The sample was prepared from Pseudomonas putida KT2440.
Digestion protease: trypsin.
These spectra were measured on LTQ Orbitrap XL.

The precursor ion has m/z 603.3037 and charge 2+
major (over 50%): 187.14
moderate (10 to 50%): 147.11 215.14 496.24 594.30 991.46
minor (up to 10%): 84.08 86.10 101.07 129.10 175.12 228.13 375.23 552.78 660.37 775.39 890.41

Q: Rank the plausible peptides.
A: TLTDDERLDK (0.99)

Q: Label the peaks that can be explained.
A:
  84.08 immonium K-NH3
  86.10 immonium L/I
  129.10 y(1)-H2O+
  147.11 y(1)+
  187.14 a(2)+
  215.14 b(2)+
  375.23 y(3)+
  496.24 y(8)++
  552.78 y(9)++
  594.30 parent-H2O++
  660.37 y(5)+
  775.39 y(6)+
  890.41 y(7)+
  991.46 y(8)+

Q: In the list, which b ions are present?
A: b2.